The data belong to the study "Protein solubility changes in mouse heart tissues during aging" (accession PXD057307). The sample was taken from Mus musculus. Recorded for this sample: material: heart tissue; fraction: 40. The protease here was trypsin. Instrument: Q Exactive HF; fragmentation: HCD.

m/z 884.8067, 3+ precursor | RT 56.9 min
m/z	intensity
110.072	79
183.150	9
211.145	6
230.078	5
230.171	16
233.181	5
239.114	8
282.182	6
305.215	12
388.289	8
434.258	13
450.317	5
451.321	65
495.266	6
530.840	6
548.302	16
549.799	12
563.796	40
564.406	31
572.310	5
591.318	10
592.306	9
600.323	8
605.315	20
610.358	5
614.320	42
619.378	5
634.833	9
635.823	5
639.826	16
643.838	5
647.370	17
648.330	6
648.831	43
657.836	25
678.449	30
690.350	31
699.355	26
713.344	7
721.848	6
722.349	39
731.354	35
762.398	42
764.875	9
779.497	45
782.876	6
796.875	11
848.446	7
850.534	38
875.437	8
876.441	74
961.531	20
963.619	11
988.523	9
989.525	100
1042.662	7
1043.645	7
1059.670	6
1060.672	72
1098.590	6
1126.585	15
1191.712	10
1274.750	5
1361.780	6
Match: (tmtpro)-ENVDNLHTSM(ox)MPLATNLK(tmtpro) - 98%
Formula: C101[13C]14H192N26[15N]4O36S2 | Mass error: +2.8 ppm | Backbone bonds with an ion: 17 of 17 | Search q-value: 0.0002 | Source protein: Apolipoprotein A-IV (Apoa4, P06728) | Species: Mus musculus | Stretches of unproven order: none
Fragment ions: y1 at 451.321, y2 at 564.406, y3 at 678.449, y4 at 779.497, y5 at 850.534, y6 at 963.619, y7 at 1060.672, y7(2+) at 530.840, y8 at 1191.712, b1 at 434.258, b2 at 548.302, b3 at 647.370, b4 at 762.398, b5 at 876.441, b6 at 989.525, b7 at 1126.585, b7(2+) at 563.796, b8(2+) at 614.320, b9(2+) at 657.836, b10(2+) at 731.354, b11(2+) at 796.875, y7-H2O at 1042.662, y7-NH3 at 1043.645, y9-CH4SO at 1274.750, y10-CH4SO at 1361.780, b8-H2O(2+) at 605.315, b9-H2O(2+) at 648.831, b10-H2O(2+) at 722.349, a3 at 619.378, a5 at 848.446, a6 at 961.531, a7 at 1098.590, int PL-CO at 183.150, int PL at 211.145, int DN at 230.078, int HT at 239.114, int PLA at 282.182, int PLATNL at 610.358, imm(H) at 110.072, tag ion at 305.215